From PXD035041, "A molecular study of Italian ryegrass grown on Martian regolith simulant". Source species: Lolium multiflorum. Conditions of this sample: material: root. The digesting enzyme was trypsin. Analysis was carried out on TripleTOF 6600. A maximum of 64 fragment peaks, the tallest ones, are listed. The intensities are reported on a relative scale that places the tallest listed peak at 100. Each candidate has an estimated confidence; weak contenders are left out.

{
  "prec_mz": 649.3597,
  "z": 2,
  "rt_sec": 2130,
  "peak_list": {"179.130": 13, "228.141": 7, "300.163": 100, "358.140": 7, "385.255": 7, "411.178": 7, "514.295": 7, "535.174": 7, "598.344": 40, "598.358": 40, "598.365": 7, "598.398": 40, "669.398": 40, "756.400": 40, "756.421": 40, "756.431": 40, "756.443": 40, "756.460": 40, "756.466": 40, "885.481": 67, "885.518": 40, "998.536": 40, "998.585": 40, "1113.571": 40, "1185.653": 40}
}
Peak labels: 598.365 y6; 669.398 y7; 756.431 y8; 885.481 y9; 998.585 y10; 1113.571 y11; 300.163 b3; 228.141 y2-H2O
Hits:
  LADLESAPAALAR | 0.99
Mods: none | Theoretical neutral mass: 1296.7038 Da | Error: +0.8 ppm | Intensity explained: 41% | Bonds covered: 6 of 12 | Organism: Lolium multiflorum | Observed mass: 1296.705 Da